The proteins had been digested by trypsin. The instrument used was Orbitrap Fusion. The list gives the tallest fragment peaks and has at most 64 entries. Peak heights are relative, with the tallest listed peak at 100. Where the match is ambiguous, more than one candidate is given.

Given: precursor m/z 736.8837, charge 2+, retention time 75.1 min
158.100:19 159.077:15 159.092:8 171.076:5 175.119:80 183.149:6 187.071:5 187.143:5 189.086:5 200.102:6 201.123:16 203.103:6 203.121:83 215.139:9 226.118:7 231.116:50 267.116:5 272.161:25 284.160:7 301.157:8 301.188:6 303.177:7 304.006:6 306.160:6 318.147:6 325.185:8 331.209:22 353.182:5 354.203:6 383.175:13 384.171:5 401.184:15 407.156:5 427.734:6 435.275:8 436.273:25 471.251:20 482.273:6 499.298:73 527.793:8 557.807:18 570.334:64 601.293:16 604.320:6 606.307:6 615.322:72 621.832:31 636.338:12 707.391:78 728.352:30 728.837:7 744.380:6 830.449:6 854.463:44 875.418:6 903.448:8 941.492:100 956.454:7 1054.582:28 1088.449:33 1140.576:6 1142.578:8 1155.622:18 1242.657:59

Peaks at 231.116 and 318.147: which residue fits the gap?
With a residue mass of 87.032, serine (S) matches the gap of 87.031.

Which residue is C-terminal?
R, that is, arginine.

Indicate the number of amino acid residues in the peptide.
It contains 13 residues.

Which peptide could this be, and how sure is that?
MVSTLSFHAPVQR
Chance of being right: 0.99

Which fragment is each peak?
175.119 → y1
303.177 → y2
499.298 → y4
570.334 → y5
707.391 → y6
354.203 → y6^2+
854.463 → y7
427.734 → y7^2+
941.492 → y8
471.251 → y8^2+
1054.582 → y9
527.793 → y9^2+
1155.622 → y10
1242.657 → y11
621.832 → y11^2+
231.116 → b2
318.147 → b3
482.273 → y4-NH3
401.184 → b4-H2O
203.121 → a2
171.076 → internal ST-H2O
187.143 → internal TL-CO
189.086 → internal ST
201.123 → internal LS
215.139 → internal TL
325.185 → internal PVQ

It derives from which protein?
Isethionate dissimilation regulator (iseR, Q5LQX7, Ruegeria pomeroyi), residues 219 to 231.

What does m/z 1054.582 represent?
The peak at m/z 1054.582 belongs to y9, i.e. the last 9 residues (LSFHAPVQR), charge 1+.

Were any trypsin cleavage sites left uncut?
It has none.